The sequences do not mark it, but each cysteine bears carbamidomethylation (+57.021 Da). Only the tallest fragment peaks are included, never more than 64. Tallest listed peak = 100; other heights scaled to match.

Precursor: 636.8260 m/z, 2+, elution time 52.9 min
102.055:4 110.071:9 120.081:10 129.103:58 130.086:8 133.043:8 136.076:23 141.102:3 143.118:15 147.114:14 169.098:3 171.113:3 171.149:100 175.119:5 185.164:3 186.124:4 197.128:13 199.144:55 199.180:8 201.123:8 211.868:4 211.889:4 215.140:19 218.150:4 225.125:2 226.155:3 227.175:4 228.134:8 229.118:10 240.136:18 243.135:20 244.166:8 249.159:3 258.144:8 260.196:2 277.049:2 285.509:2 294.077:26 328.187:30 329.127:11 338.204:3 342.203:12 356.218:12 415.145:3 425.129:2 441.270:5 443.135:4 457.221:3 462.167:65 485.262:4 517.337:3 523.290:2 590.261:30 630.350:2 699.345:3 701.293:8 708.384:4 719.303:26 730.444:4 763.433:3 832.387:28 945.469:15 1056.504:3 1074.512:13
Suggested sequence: VVELLEKPACD
Estimated confidence: near certain
Chemical formula: C55H93N13O19S; Error: -4.5 ppm; Backbone bonds with an ion: 7 of 10; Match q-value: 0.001; From protein: Pyruvate:ferredoxin oxidoreductase (pfo, Q183B6); Observed mass: 1271.637 Da; Peptide ends: one end was not made by the enzyme
Matched peaks:
102.055 4 imm. E
110.071 9 none
120.081 10 none
129.103 58 none
130.086 8 none
133.043 8 imm. C(cam)
136.076 23 none
141.102 3 int PA-CO
143.118 15 none
147.114 14 none
169.098 3 int PA
171.113 3 none
171.149 100 a2+
175.119 5 none
185.164 3 none
186.124 4 none
197.128 13 none
199.144 55 b2+
199.180 8 int LL-CO
201.123 8 int VE-CO
211.868 4 none
211.889 4 none
215.140 19 int EL-CO
218.150 4 none
225.125 2 int EL-H2O
226.155 3 int KP
227.175 4 int LL
228.134 8 none
229.118 10 int VE
240.136 18 int EK-H2O
243.135 20 int EL
244.166 8 none
249.159 3 none
258.144 8 int EK
260.196 2 none
277.049 2 none
285.509 2 none
294.077 26 y2+
328.187 30 b3+
329.127 11 int PAC
338.204 3 none
342.203 12 int VEL
356.218 12 int ELL
415.145 3 none
425.129 2 none
441.270 5 b4+
443.135 4 none
457.221 3 int KPAC
462.167 65 y4+
485.262 4 int ELLE
517.337 3 none
523.290 2 none
590.261 30 y5+
630.350 2 none
699.345 3 none
701.293 8 y6-H2O+
708.384 4 none
719.303 26 y6+
730.444 4 none
763.433 3 none
832.387 28 y7+
945.469 15 y8+
1056.504 3 y9-H2O+
1074.512 13 y9+

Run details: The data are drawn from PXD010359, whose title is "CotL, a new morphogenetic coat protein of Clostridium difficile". The origin of the sample is Clostridioides difficile 630. Peptides were produced with trypsin as the protease. Fragmentation was carried out by HCD, with Q Exactive HF as the instrument.